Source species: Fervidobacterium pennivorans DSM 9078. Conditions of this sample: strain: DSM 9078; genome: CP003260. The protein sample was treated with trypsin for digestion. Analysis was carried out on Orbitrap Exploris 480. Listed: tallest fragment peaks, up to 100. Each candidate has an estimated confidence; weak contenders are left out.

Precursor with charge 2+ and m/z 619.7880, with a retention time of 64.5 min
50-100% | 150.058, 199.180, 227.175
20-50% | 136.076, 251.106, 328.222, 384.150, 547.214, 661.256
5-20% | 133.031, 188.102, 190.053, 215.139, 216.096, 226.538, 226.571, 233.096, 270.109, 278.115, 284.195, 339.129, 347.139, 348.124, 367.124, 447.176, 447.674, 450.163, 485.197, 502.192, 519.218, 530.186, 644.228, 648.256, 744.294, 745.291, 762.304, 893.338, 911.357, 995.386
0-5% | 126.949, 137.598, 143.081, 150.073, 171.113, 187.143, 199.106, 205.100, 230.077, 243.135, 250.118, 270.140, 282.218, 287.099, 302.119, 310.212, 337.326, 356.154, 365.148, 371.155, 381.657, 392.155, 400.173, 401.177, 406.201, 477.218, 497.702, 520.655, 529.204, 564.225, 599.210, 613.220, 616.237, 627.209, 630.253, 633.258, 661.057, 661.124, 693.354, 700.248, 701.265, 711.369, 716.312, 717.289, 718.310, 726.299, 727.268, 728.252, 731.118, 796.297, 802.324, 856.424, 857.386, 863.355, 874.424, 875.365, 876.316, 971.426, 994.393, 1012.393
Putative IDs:
1. ILTPGDNYNTM | almost certain
Formula: C53H83N13O19S | Mass error: -2.8 ppm | Explained intensity: 65% | Backbone bonds with an ion: 6 of 10 | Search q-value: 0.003 | Source protein: Maltose-binding periplasmic protein (Ferpe_0984, H9UC51) | Position in protein: 223-233 | Residues whose order the peaks leave open: P4-N7
Peak labels: 150.058 = y1 | 251.106 = y2 | 365.148 = y3 | 911.357 = y8 | 1012.393 = y9 | 227.175 = b2 | 328.222 = b3 | 711.369 = b7 | 874.424 = b8 | 233.096 = y2-H2O | 347.139 = y3-H2O | 348.124 = y3-NH3 | 796.297 = y7-H2O | 893.338 = y8-H2O | 994.393 = y9-H2O | 310.212 = b3-H2O | 693.354 = b7-H2O | 856.424 = b8-H2O | 199.180 = a2 | 171.113 = int TP-CO | 187.143 = int LT-CO | 188.102 = int NT-CO | 199.106 = int TP | 215.139 = int LT | 216.096 = int NT | 230.077 = int DN | 250.118 = int NY-CO | 270.109 = int PGD | 278.115 = int NY | 287.099 = int GDN | 371.155 = int TPGD | 384.150 = int PGDN | 392.155 = int NYN | 450.163 = int GDNY | 547.214 = int PGDNY | 661.256 = int PGDNYN | 136.076 = imm. Y